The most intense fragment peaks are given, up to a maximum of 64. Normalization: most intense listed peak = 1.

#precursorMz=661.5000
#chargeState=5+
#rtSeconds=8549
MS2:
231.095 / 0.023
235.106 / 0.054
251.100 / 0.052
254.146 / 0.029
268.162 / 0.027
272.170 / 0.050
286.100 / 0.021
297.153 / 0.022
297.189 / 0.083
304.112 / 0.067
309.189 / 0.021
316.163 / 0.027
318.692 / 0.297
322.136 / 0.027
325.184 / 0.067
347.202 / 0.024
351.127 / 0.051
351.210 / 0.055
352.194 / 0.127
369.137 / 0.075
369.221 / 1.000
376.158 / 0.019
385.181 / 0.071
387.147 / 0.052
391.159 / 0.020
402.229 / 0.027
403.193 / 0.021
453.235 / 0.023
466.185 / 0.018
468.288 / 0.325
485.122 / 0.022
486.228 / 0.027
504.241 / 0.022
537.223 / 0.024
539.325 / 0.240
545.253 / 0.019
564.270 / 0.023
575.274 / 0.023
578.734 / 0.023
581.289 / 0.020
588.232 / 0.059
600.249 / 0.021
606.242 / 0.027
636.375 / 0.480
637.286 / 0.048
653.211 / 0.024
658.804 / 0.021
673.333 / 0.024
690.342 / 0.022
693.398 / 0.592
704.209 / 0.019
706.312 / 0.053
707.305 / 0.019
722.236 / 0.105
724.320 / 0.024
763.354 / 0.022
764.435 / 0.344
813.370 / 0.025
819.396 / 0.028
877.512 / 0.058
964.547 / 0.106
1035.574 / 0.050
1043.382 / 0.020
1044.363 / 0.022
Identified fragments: 231.095 is b2+; 235.106 is int FS; 251.100 is int SY; 268.162 is int PAV; 272.170 is y2+; 286.100 is int SDT-H2O; 297.153 is int AGPA; 304.112 is int SDT; 316.163 is int PAF; 318.692 is y6++; 322.136 is int SYA; 325.184 is int GPAV; 347.202 is y7++; 351.210 is y3-H2O+; 352.194 is y3-NH3+; 369.221 is y3+; 387.147 is b4-H3PO4+; 403.193 is int PAFS; 468.288 is y4+; 485.122 is b4+; 539.325 is y5+; 636.375 is y6+; 653.211 is b6+; 693.398 is y7+; 722.236 is b7-H3PO4+; 764.435 is y8+; 877.512 is y9+; 964.547 is y10+; 1035.574 is y11+
Best match: ETSS[Phospho]PAS[Phospho]PQNLQSDTPAFSYASLAGPAVPPR
Confidence in the match: unlikely, 25%
Other possibilities: ETSS[Phospho]PASPQNLQSDT[Phospho]PAFSYASLAGPAVPPR [unlikely, 20%]; ETSS[Phospho]PASPQNLQSDTPAFS[Phospho]YASLAGPAVPPR [unlikely, 10%]; ETS[Phospho]SPAS[Phospho]PQNLQSDTPAFSYASLAGPAVPPR [unlikely, 10%]
The site of the modification is ambiguous.
Measured neutral mass: 3302.464 Da

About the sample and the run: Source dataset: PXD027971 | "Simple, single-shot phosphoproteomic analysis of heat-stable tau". Organisms in this study: Macaca mulatta and Rattus norvegicus. Protease: trypsin. Spectra from Q Exactive.